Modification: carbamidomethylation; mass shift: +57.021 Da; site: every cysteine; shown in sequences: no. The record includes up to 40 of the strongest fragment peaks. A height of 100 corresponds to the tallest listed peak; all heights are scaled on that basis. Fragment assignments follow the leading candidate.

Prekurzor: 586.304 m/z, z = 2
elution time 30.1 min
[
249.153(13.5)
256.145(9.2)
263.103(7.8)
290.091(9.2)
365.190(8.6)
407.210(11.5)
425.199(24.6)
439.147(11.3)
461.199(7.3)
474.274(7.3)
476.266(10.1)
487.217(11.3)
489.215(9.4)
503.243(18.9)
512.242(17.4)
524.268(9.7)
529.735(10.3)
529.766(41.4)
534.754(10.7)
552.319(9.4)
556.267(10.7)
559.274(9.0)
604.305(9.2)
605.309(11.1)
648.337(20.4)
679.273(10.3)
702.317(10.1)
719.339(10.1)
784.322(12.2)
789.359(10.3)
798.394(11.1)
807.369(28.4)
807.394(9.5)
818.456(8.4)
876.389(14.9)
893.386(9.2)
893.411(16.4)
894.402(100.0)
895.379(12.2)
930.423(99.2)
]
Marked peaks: 425.199 y3 | 524.268 y4 | 529.766 y9²⁺ | 648.337 b6 | 930.423 y8
Likeliest peptide: LKGSFDVYDK (90%)
Modified residues: none
Theoretical neutral mass: 1170.5921 Da
Intensity explained: 29%
Backbone bonds with an ion: 4 of 9
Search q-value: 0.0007
Precursor neutral mass: 1170.593 Da
Order taken from the database: G3-D6, Y8-K10

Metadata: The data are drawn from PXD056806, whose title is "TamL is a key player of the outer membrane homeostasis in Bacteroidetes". The biological source of the sample is Flavobacterium johnsoniae. Recorded for this sample: medium: CYE medium. Peptides were generated by digestion with trypsin. Data were collected on timsTOF Pro.